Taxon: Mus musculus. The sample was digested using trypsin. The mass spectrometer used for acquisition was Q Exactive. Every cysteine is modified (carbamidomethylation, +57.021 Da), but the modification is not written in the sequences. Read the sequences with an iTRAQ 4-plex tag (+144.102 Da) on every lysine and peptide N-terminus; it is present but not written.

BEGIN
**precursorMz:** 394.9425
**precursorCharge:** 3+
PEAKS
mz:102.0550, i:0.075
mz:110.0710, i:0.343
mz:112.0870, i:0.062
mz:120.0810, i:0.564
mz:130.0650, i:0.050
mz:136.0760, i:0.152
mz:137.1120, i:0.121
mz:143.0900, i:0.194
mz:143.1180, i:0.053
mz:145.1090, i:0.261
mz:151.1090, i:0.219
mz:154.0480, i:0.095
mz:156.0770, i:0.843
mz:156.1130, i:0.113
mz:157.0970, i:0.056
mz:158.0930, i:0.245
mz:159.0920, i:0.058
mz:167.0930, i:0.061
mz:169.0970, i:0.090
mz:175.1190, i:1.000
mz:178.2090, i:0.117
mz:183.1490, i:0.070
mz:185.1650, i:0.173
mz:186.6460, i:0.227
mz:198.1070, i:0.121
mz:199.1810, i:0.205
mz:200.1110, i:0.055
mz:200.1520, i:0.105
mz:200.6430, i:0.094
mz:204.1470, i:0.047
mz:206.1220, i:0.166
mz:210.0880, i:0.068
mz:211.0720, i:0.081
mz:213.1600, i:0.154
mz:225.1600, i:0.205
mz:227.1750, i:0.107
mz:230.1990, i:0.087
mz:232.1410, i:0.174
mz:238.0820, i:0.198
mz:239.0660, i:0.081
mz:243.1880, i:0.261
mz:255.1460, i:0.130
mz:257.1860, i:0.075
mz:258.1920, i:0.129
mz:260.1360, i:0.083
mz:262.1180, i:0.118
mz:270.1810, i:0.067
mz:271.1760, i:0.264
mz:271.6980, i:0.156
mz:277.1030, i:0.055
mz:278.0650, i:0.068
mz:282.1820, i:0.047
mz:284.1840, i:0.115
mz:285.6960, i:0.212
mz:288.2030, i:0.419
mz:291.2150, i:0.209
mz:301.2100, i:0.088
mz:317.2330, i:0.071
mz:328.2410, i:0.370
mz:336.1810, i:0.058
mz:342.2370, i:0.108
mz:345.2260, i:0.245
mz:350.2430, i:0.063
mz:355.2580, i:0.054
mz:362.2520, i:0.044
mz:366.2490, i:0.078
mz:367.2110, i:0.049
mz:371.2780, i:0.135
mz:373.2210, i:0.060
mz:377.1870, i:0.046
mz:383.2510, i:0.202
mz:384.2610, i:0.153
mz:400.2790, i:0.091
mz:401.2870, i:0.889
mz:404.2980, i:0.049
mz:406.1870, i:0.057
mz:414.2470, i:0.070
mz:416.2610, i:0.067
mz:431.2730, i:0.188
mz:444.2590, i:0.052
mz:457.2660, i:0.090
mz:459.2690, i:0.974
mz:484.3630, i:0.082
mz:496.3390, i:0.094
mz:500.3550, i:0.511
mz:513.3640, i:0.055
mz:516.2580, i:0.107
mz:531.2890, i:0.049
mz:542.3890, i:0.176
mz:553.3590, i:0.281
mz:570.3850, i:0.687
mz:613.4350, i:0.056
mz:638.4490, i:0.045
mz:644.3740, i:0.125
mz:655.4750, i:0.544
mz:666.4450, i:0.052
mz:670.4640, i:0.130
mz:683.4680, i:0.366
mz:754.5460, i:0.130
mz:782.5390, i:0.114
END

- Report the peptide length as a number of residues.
  It contains 9 residues.

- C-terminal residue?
  The residue is arginine (R).

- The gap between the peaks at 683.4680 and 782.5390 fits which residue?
  The residue matching the gap of 99.0710 is valine (V), residue mass 99.0684.

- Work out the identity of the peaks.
  175.1190 (y1 +R); 288.2030 (y2 +L); 401.2870 (y3 +L); 500.3550 (y4 +V); 613.4350 (y5 +L); 670.4640 (y6 +G); 301.2100 (b1 +R); 151.1090 (b1²⁺); 400.2790 (b2 +V); 200.6430 (b2²⁺); 513.3640 (b3 +L); 257.1860 (b3²⁺); 570.3850 (b4 +G); 285.6960 (b4²⁺); 683.4680 (b5 +L); 342.2370 (b5²⁺); 782.5390 (b6 +V); 158.0930 (y1-NH3); 271.1760 (y2-NH3); 384.2610 (y3-NH3); 383.2510 (b2-NH3); 496.3390 (b3-NH3); 553.3590 (b4-NH3); 666.4450 (b5-NH3); 542.3890 (a4); 655.4750 (a5); 754.5460 (a6); 270.1810 (internal VLG); 112.0870 (imm. R-NH3); 145.1090 (cleaved tag)

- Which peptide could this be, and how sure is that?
  RVLGLVLLR
Confidence: 0.99

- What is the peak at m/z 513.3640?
  m/z: 513.3640 | Ion: b3 | Description: the first 3 residues (RVL), charge 1+

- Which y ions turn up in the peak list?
  y1, y2, y3, y4, y5 and y6.

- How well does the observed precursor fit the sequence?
  We calculate m/z 394.9437, so the error is -3.1 ppm.

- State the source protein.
  Small nuclear ribonucleoprotein-associated protein B (Snrpb, P27048), residues 65 to 73 (shared; other genes: 1).